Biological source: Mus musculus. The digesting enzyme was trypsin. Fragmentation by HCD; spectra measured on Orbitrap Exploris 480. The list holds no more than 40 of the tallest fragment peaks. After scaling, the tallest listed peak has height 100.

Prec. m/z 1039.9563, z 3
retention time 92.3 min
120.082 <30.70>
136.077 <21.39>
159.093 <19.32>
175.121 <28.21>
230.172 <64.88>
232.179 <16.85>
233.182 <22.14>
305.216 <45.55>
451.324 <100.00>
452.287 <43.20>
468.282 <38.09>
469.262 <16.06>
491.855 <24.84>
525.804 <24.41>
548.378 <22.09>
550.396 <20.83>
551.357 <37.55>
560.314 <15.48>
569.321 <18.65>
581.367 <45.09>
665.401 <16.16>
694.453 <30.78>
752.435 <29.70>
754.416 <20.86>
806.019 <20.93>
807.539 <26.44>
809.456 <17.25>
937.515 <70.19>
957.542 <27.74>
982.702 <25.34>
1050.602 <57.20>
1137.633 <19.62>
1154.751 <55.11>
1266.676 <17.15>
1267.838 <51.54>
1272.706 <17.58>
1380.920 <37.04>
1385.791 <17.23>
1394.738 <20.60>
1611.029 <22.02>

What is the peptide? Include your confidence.
[TMTpro]-FVGGSGQISEQIMVLLGDK[TMTpro]VK[TMTpro]
How sure: 0.99
Next best: none in contention

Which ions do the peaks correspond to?
y1 (451.324), b7 (937.515), b8 (1050.602), y5 (1154.751), y6 (1267.838), tag ion (305.216), b1 (452.287), b2 (551.357), y7 (1380.920), immonium F (120.082), b5 (752.435), y3 (982.702), y3++ (491.855), y9 (1611.029), y9++ (806.019), y2 (550.396), b11 (1394.738), b9 (1137.633), b6 (809.456), b10 (1266.676), b4 (665.401)

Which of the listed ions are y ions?
y1, y2, y3, y5, y6, y7 and y9.

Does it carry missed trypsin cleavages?
Yes; the enzyme missed 1, after K19.

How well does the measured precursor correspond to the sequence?
The error is +12.2 ppm, given a calculated m/z of 1039.9436.